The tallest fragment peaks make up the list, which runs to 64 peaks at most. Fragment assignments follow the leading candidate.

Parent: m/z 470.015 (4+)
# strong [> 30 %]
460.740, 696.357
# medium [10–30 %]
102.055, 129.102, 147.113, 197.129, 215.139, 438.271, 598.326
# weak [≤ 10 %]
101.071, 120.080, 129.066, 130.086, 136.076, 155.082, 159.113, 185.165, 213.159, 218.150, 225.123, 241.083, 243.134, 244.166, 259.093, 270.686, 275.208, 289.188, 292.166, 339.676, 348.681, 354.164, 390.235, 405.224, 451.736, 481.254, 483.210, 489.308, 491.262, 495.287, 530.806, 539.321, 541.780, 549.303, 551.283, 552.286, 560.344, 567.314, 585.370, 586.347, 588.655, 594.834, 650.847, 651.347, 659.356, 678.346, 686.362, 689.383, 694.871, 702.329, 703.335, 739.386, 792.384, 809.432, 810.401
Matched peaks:
y1 +K	147.113
y2 +A	218.150
y3 +A	289.188
y4 +T	390.235
y5 +V	489.308
y6 +A	560.344
y7 +E	689.383
y17^3	588.655
b9^2	495.287
b10^2 +A	530.806
b11^2 +Q	594.834
b12^2 +E	659.356
b13^2 +A	694.871
y1-H2O	129.102
y1-NH3	130.086
b2-NH3	225.123
b12-NH3^2	650.847
b13-NH3^2	686.362
imm. Q	101.071
imm. E	102.055
b12-NH3^2+i	651.347
Leading candidate: IQRGIVAHNAQEAVTAAK
Confidence: 0.99
Elemental formula: C80H137N27O25
Calculated mass: 1876.0279 Da
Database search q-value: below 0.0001
Order not shown by the fragments: Q2-N9

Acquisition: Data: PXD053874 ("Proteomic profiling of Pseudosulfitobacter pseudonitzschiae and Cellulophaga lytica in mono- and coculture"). The study covers Cellulophaga lytica and Pseudosulfitobacter pseudonitzschiae. Experimental condition: material: cells from agar colonies; medium: RMAR agar (1.2% agar). Protein digestion was performed with trypsin. Instrument and fragmentation method: Orbitrap Exploris 480, HCD.